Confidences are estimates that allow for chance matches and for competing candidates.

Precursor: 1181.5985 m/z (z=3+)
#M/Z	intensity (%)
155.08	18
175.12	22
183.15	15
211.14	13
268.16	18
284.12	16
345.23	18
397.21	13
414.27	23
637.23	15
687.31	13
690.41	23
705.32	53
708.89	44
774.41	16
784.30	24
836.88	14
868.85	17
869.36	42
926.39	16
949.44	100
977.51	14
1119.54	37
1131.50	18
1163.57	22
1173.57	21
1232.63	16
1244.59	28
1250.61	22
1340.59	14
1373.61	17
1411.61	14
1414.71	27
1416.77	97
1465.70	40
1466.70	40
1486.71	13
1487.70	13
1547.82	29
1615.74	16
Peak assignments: y_4 at 414.27 | y_6 +YI at 690.41 | y_14 at 1416.77 | y_14++ at 708.89 | y_15 +M at 1547.82 | y_15++ at 774.41 | b_10 at 1131.50 | b_12 +LE at 1373.61 | b_12++ at 687.31 | b_13 +L at 1486.71 | b_14 +E at 1615.74 | b_15++ +G at 836.88 | internal-GPL at 268.16 | internal-EGP at 284.12 | internal-LEGP at 397.21 | b_13 M+1 at 1487.70
Likeliest peptide: KLDDQSEDEALELEGPLIMPGSGTDVLYIGPLK, very likely
Mass error: -0.4 ppm
Intensity explained: 37%
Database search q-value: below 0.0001
Taxon: Mus musculus
Neutral mass: 3541.774 Da

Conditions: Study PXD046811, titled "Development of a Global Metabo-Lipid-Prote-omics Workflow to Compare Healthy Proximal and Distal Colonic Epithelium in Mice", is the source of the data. The sample was taken from Mus musculus. The sample: genotype: wild type; health: healthy. The protease used was trypsin. The spectra come from Q Exactive HF-X, and fragmentation was by HCD.